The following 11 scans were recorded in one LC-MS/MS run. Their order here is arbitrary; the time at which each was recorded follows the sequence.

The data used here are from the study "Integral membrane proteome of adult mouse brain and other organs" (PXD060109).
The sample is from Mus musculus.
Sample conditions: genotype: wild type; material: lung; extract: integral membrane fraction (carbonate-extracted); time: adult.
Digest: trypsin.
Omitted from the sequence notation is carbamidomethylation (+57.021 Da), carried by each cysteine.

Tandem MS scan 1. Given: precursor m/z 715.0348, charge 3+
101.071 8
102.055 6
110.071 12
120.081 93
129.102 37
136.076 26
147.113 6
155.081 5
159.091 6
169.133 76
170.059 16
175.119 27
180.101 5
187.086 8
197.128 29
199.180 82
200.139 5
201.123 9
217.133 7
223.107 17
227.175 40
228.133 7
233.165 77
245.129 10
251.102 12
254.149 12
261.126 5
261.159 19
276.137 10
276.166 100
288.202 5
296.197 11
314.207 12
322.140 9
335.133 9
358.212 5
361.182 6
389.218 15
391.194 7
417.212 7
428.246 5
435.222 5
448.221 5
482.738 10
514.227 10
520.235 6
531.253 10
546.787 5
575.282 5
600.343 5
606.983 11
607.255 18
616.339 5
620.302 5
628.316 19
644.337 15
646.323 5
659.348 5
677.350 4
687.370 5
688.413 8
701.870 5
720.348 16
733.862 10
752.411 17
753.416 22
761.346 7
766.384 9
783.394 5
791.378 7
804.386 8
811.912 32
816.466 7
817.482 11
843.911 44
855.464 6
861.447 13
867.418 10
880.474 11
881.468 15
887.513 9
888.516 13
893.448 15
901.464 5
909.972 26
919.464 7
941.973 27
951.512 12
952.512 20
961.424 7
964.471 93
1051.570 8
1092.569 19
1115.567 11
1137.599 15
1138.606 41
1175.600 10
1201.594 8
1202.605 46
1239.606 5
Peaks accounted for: {"102.06": "imm E", "120.08": "imm F", "136.08": "imm Y", "175.12": "y1", "233.17": "a2", "254.15": "int. PVG", "261.16": "b2", "276.17": "y2", "335.13": "int. GYN", "358.21": "b3", "389.22": "int. LM(ox)K", "391.19": "y3", "417.21": "int. PVGY", "448.22": "int. GYNL", "482.74": "y8++", "520.24": "y4", "531.25": "int. PVGYN", "546.79": "y9++", "620.30": "y10++", "628.32": "y16+++", "644.34": "int. PVGYNL", "659.35": "b6-H2O", "701.87": "y12-CH4SO++", "720.35": "y6", "733.86": "y12++", "811.91": "y14-CH4SO++", "843.91": "y14++", "861.45": "y15-CH4SO++", "867.42": "y7", "893.45": "y15++", "909.97": "y16-CH4SO++", "941.97": "y16++", "964.47": "y8", "1092.57": "y9", "1175.60": "y10-CH4SO", "1239.61": "y10"}
First choice: LFPVGYNLM(ox)KPFLSEDTR (firm)
Probable second peptide in the scan: IISYAQGFM(ox)LLR, charge 2, m/z 714.39; its peaks: b2 227.18, y2 288.20, b3 314.21, y6 752.41, y7 880.47, y8 951.51, y10 1201.59
tR = 116.5 min

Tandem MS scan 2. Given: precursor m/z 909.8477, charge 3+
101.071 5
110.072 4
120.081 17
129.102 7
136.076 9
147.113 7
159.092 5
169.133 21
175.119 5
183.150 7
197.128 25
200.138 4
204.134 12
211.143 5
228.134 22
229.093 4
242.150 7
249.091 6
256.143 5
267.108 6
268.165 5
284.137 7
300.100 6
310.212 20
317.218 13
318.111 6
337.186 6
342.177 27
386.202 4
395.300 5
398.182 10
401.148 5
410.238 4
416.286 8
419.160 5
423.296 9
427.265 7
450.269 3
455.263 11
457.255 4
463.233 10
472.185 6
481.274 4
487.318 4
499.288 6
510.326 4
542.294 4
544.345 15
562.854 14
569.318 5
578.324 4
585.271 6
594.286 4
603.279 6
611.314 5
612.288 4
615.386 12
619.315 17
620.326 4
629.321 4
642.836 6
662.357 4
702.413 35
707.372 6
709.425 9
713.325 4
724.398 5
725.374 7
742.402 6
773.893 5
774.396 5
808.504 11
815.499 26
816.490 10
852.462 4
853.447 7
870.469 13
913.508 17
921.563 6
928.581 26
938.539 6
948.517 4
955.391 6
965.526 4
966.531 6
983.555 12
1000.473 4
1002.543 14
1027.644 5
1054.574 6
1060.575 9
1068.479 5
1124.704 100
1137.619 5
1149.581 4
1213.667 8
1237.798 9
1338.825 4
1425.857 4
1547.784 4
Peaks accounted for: {"101.07": "imm Q", "129.10": "y1-H2O", "147.11": "y1", "169.13": "int. PV-CO", "183.15": "int. LP-CO", "197.13": "int. PV", "200.14": "a2", "204.13": "y2", "211.14": "int. LP", "228.13": "b2", "229.09": "int. NN", "242.15": "int. IQ", "249.09": "int. TM(ox)", "310.21": "int. LPV", "317.22": "y3", "342.18": "b3", "416.29": "y4", "423.30": "int. LPVL", "427.27": "a4", "455.26": "b4", "487.32": "y5", "510.33": "int. PVLIS", "542.29": "b5", "544.35": "y6", "562.85": "y12++", "611.31": "b6-H2O", "615.39": "y7", "629.32": "b6", "702.41": "y8", "724.40": "b7-H2O", "725.37": "b7-NH3", "742.40": "b7", "815.50": "y9", "852.46": "b8-H2O", "853.45": "b8-NH3", "870.47": "b8", "928.58": "y10", "966.53": "b9-NH3", "983.56": "b9", "1027.64": "y11", "1054.57": "b10", "1124.70": "y12", "1137.62": "b11-H2O", "1237.80": "y13", "1338.83": "y14", "1425.86": "y15"}
First choice: INNLSSIQIATM(ox)STLPVLISAGAVLGK (firm)
tR = 140.2 min

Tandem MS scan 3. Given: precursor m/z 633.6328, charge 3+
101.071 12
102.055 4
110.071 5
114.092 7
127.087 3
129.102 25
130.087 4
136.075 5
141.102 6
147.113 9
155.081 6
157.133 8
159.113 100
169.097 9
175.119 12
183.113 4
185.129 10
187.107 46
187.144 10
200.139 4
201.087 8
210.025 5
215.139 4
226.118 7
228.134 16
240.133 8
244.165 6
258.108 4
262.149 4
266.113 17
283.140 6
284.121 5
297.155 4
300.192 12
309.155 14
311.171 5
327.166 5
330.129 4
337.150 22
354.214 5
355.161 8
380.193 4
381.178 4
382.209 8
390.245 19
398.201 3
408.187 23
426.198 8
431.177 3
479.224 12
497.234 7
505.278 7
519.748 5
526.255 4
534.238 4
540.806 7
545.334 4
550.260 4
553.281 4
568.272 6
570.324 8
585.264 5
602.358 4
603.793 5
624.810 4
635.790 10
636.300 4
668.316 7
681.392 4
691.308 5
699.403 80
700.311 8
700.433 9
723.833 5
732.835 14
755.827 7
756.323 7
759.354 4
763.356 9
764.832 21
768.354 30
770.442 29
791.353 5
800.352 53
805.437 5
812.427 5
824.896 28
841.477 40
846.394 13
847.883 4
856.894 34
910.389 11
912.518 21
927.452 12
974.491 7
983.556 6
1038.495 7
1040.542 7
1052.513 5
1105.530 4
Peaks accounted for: {"102.06": "imm E", "159.11": "a2", "169.10": "b2-H2O", "175.12": "y1", "187.11": "b2", "262.15": "y2", "300.19": "b3", "330.13": "int. AEE", "390.25": "y3", "431.18": "int. AEET", "505.28": "y4", "519.75": "y8++", "585.26": "y9++", "603.79": "y10-CH4SO++", "635.79": "y10++", "668.32": "y11-CH4SO++", "691.31": "y11-H2O++", "700.31": "y11++", "732.84": "y12-CH4SO++", "755.83": "y12-H2O++", "756.32": "y12-NH3++", "763.36": "y6", "764.83": "y12++", "768.35": "y13-CH4SO++", "791.35": "y13-H2O++", "800.35": "y13++", "824.90": "y14-CH4SO++", "846.39": "y7-CH4SO", "847.88": "y14-H2O++", "856.89": "y14++", "910.39": "y7", "974.49": "y8-CH4SO", "1038.50": "y8", "1105.53": "y9-CH4SO"}
First choice: SVIAEETMKM(ox)EEDKSR (firm)
Probable second peptide in the scan: EGPAAAAPGPSLTK, charge 2, m/z 633.84; its peaks: y1 147.11, b4 355.16, b5 426.20, b6 497.23, b7 568.27, y7 699.40, y8 770.44, y9 841.48, y10 912.52, y11 983.56
tR = 52.1 min

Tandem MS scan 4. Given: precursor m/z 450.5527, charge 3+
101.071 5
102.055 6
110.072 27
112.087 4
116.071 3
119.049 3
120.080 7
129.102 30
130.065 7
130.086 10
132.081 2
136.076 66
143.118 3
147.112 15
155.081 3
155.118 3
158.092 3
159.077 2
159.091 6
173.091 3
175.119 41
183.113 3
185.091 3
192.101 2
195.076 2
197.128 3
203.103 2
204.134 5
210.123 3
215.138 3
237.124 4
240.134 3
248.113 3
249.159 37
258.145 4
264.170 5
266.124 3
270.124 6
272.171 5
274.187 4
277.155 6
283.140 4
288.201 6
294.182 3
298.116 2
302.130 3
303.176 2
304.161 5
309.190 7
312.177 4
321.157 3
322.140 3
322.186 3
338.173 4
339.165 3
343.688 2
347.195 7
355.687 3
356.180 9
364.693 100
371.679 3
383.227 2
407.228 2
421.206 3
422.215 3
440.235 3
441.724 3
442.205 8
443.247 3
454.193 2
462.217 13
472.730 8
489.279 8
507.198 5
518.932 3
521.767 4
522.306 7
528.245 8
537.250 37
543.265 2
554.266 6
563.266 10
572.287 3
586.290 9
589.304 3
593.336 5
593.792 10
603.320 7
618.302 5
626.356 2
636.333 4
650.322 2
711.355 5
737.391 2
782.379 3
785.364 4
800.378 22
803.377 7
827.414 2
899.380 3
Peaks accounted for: {"102.06": "imm E", "112.09": "imm R-NH3", "136.08": "imm Y", "158.09": "y1-NH3", "175.12": "y1", "249.16": "a2", "277.16": "b2", "283.14": "int. PAN", "355.69": "y6-H2O++", "356.18": "y6-NH3++", "364.69": "y6++", "422.22": "y7++", "472.73": "y8++", "528.25": "y9-H2O++", "537.25": "y9++", "543.27": "y4-NH3", "554.27": "int. PANRD", "593.79": "y10++", "711.36": "y6-NH3"}
First choice: YIETDPANRDR (firm)
tR = 35.7 min

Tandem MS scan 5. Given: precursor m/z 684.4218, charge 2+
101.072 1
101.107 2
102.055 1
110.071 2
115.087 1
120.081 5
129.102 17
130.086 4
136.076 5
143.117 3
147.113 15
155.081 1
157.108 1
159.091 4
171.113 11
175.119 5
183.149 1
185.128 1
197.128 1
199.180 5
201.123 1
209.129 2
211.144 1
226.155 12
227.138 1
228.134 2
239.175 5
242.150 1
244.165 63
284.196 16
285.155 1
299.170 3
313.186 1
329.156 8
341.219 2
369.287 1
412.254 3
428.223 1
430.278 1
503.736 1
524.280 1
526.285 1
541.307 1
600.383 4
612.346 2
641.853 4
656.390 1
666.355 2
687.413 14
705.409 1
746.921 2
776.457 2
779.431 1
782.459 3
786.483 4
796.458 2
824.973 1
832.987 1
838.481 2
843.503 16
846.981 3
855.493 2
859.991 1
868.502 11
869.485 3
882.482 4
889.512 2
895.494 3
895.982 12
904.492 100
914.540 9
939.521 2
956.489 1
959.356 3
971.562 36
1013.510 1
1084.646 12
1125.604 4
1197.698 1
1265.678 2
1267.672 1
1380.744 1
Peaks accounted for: {"143.12": "a2", "157.11": "y1-H2O", "171.11": "b2", "175.12": "y1", "228.13": "int. AGV", "242.15": "int. IGA", "284.20": "b3", "285.16": "int. GAGV", "299.17": "int. IGAG", "313.19": "int. GLAA", "430.28": "y4", "600.38": "y6", "687.41": "y7", "786.48": "y8", "843.50": "y9", "914.54": "y10", "971.56": "y11", "1084.65": "y12"}
First choice: VAIIGAGVSGLAAIR (firm)
Probable second peptide in the scan: RGDVLAAWSGIRPLVTDPK, charge 3, m/z 684.39; its peaks: y1 147.11, y2 244.17, b3 329.16, b4 428.22, b5 541.31, b6 612.35, b9 956.49, b10 1013.51
tR = 110.0 min

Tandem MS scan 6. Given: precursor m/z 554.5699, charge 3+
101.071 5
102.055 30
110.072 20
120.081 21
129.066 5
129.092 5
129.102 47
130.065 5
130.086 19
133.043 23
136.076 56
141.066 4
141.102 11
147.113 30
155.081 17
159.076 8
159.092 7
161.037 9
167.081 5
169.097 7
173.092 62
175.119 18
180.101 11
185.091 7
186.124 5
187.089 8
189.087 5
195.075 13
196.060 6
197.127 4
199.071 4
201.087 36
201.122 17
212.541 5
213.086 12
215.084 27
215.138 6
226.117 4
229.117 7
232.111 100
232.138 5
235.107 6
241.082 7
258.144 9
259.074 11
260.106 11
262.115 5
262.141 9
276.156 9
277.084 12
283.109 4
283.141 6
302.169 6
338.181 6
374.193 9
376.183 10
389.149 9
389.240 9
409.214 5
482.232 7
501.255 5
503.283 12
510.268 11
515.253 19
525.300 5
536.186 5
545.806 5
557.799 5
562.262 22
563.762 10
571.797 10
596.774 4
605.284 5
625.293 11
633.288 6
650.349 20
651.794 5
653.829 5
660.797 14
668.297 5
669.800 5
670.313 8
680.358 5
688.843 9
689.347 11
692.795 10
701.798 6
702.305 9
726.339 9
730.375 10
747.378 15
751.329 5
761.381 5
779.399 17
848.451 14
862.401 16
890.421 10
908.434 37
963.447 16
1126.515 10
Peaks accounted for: {"102.06": "imm E", "129.10": "y1-H2O", "130.09": "y1-NH3", "133.04": "a1", "136.08": "imm Y", "147.11": "y1", "159.09": "imm W", "232.11": "a2", "260.11": "b2", "262.14": "y2", "374.19": "y6++", "376.18": "y3", "389.15": "b3", "482.23": "y8++", "536.19": "b4", "562.26": "y4", "563.76": "y9++", "669.80": "y11-CH4SO++", "692.80": "y11-H2O++", "701.80": "y11++", "702.31": "y11++ 13C", "747.38": "y6", "751.33": "y12++", "862.40": "y7", "963.45": "y8", "1126.52": "y9"}
First choice: CVEM(ox)YTDGKWNDK (firm)
tR = 60.2 min

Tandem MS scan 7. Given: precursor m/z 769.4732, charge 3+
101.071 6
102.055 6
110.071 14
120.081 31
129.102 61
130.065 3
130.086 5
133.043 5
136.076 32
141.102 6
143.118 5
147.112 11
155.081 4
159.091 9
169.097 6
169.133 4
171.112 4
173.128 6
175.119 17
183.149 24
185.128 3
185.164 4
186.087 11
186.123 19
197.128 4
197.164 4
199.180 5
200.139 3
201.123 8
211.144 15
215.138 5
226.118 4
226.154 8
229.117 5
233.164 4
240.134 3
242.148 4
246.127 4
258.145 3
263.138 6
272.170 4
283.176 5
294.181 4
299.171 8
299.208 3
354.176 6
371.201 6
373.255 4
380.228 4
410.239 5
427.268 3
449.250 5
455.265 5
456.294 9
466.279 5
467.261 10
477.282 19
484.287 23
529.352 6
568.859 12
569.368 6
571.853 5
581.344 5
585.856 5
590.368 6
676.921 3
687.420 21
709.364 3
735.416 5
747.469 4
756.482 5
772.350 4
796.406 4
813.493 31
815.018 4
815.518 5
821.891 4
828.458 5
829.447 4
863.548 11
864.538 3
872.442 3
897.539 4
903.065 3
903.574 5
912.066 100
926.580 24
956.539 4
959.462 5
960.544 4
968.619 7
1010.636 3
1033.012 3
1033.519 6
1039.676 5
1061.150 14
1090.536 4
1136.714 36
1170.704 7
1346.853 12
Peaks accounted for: {"101.07": "imm Q", "143.12": "int. LG-CO", "155.08": "int. PG", "169.10": "b2-NH3", "171.11": "int. LG", "175.12": "y1", "183.15": "int. LP-CO", "186.09": "int. GQ", "186.12": "b2", "211.14": "int. LP", "226.12": "b3-NH3", "226.15": "int. PK", "242.15": "int. QL", "283.18": "int. GPK", "299.17": "int. GQL", "354.18": "b4-NH3", "371.20": "b4", "380.23": "int. PGPK", "427.27": "int. KGQL", "456.29": "a5", "466.28": "b5-H2O", "467.26": "b5-NH3", "477.28": "int. PPGPK", "484.29": "b5", "529.35": "y4", "568.86": "y10++", "581.34": "b6", "585.86": "b12++", "590.37": "int. PGPKPL", "735.42": "b8", "747.47": "b15++", "756.48": "y6", "813.49": "y7", "815.02": "y15++", "815.52": "y15++ 13C", "863.55": "y16++", "912.07": "y17++", "926.58": "y8", "960.54": "b10", "968.62": "y18++", "1039.68": "y9", "1061.15": "y20++", "1136.71": "y10", "1170.70": "b12", "1346.85": "y12"}
First choice: GKGQLPPGPKPLPILGNLLQLR (firm)
tR = 131.2 min

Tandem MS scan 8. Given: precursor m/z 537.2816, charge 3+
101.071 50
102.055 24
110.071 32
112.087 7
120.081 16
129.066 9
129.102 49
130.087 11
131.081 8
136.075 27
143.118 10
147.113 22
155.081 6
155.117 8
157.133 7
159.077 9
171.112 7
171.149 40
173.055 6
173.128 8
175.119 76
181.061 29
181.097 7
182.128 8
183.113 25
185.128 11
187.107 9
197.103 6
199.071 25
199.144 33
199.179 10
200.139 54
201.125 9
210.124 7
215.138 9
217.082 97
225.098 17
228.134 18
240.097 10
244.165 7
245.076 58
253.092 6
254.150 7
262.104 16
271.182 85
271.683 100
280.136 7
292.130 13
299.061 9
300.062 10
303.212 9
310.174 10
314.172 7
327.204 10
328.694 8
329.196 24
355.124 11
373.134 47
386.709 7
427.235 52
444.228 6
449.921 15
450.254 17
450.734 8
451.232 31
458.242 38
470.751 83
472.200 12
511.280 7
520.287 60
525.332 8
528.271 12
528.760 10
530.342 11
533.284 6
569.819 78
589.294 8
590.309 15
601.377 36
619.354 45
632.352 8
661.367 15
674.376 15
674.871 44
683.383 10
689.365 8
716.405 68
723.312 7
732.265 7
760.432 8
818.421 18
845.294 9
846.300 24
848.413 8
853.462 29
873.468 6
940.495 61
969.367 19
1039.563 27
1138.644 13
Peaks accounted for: {"101.07": "imm Q", "102.06": "imm E", "110.07": "imm H", "112.09": "imm R-NH3", "171.15": "int. VV-CO", "175.12": "y1", "187.11": "int. VS", "197.10": "int. SH-CO", "199.14": "int. VV", "200.14": "y3-NH3++", "217.08": "a2", "225.10": "int. SH", "228.13": "int. QV", "245.08": "b2", "253.09": "int. HD", "303.21": "y2", "327.20": "int. QVV", "355.12": "b3-H2O", "373.13": "b3", "427.24": "y7++", "470.75": "y8++", "472.20": "b4", "511.28": "y9-H2O++", "520.29": "y9++", "530.34": "y4", "569.82": "y10++", "601.38": "y5", "619.35": "y11++", "674.38": "y12-H2O++", "674.87": "y12-NH3++", "683.38": "y12++", "716.41": "y6", "853.46": "y7", "940.50": "y8", "1039.56": "y9"}
First choice: DEQVVVSHDANLKR (firm)
tR = 45.3 min

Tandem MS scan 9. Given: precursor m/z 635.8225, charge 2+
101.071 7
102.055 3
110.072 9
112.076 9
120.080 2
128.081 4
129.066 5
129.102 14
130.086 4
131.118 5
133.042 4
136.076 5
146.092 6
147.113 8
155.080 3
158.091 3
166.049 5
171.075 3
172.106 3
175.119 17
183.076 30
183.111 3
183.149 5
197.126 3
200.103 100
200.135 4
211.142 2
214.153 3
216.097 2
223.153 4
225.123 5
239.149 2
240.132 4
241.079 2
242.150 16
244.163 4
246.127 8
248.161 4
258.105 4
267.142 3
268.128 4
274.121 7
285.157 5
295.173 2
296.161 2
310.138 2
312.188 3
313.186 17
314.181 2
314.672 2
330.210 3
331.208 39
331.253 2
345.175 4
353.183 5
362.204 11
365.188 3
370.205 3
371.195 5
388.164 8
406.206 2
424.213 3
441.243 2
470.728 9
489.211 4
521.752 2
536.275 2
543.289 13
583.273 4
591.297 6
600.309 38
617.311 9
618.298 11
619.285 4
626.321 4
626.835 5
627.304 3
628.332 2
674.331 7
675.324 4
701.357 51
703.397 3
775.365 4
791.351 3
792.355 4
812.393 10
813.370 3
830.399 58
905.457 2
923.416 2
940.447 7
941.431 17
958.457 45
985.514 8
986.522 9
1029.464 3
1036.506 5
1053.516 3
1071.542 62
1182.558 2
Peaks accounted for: {"101.07": "imm Q", "102.06": "imm E", "155.08": "int. GP", "158.09": "y1-NH3", "172.11": "a2", "175.12": "y1", "183.08": "b2-NH3", "200.10": "b2", "214.15": "int. QL-CO", "242.15": "int. QL", "295.17": "b3-H2O", "296.16": "b3-NH3", "313.19": "b3", "314.18": "y3-NH3", "331.21": "y3", "353.18": "int. LQE-H2O", "370.21": "int. QLQ", "371.20": "int. LQE", "441.24": "b4", "470.73": "y9-H2O++", "536.28": "y10++", "543.29": "y5", "591.30": "y11-H2O++", "600.31": "y6", "627.30": "p-NH3++", "701.36": "y7", "812.39": "y8-H2O", "813.37": "y8-NH3", "830.40": "y8", "923.42": "b9-NH3", "941.43": "y9-NH3", "958.46": "y9", "1071.54": "y10"}
First choice: AQLQETGPDGVR (firm)
tR = 45.6 min

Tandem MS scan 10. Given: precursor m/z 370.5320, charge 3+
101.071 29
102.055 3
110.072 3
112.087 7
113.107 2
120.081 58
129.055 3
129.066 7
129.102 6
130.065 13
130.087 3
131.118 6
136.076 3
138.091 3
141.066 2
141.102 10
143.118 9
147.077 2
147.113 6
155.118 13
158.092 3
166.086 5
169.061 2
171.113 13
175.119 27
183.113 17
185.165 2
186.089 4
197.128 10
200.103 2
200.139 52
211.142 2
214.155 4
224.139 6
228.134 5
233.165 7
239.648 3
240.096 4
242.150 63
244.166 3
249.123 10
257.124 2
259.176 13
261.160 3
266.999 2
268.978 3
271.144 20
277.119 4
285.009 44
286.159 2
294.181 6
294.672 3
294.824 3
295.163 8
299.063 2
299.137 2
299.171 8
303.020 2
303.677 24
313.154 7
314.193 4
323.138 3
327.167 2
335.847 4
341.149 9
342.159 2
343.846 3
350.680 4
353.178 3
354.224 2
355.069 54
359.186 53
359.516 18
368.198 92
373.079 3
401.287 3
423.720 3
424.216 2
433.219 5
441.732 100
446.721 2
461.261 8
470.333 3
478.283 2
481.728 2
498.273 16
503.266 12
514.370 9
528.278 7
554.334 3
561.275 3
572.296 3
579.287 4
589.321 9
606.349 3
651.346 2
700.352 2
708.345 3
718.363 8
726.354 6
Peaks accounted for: {"101.07": "imm Q", "102.06": "imm E", "112.09": "imm R-NH3", "120.08": "imm F", "158.09": "y1-NH3", "175.12": "y1", "200.14": "a2", "228.13": "b2", "233.17": "int. LF-CO", "239.65": "y3++", "249.12": "int. FE-CO", "261.16": "int. LF", "277.12": "int. FE", "294.82": "y6+++", "295.16": "y4-NH3++", "303.68": "y4++", "314.19": "y2-NH3", "368.20": "y5++", "433.22": "y6-NH3++", "441.73": "y6++", "461.26": "y3-NH3", "478.28": "y3", "498.27": "y7++", "561.28": "int. EQFR", "589.32": "y4-NH3", "606.35": "y4", "718.36": "y5-NH3"}
First choice: NLFEQFRR (firm)
tR = 80.9 min

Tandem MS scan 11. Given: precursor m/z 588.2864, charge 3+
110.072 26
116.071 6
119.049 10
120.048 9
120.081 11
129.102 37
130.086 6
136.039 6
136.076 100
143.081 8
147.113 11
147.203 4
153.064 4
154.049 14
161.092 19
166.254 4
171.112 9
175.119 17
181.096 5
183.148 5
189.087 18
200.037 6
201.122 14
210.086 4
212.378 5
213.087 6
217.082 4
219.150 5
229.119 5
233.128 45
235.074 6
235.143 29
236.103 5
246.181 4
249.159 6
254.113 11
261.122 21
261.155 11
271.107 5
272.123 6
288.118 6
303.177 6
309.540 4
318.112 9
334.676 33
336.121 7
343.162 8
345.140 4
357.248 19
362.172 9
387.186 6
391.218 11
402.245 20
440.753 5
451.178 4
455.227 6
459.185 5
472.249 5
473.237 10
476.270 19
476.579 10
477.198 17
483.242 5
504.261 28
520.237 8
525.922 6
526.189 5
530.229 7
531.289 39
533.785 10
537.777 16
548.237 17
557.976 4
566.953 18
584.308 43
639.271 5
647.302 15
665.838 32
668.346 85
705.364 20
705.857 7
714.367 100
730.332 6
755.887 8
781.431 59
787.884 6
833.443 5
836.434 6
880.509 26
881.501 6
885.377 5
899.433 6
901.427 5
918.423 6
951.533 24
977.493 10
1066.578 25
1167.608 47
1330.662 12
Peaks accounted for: {"110.07": "imm H", "136.08": "imm Y", "161.09": "a2", "171.11": "int. AV", "175.12": "y1", "189.09": "b2", "201.12": "int. EV-CO", "217.08": "int. TD", "229.12": "int. EV", "233.13": "int. PY-CO", "235.07": "int. SM(ox)", "261.12": "int. PY", "272.12": "b3-CH4SO", "288.12": "int. TDA", "303.18": "y2", "318.11": "b3-H2O", "334.68": "y5++", "336.12": "b3", "362.17": "int. PYT", "387.19": "int. TDAV", "391.22": "y6++", "402.25": "y3", "440.75": "y7++", "451.18": "int. YTDA", "476.27": "y8++", "476.58": "y12+++", "477.20": "int. PYTD", "531.29": "y4", "533.79": "y9++", "548.24": "int. PYTDA", "566.95": "p-CH4SO+++", "584.31": "y10++", "647.30": "int. PYTDAV", "665.84": "y11++", "668.35": "y5", "705.36": "y12-H2O++", "705.86": "y12-NH3++", "714.37": "y12++", "755.89": "y13-CH4SO++", "781.43": "y6", "787.88": "y13++", "918.42": "b9-CH4SO", "951.53": "y8", "1167.61": "y10", "1330.66": "y11"}
First choice: TSM(ox)PYTDAVIHEVQR (firm)
tR = 78.8 min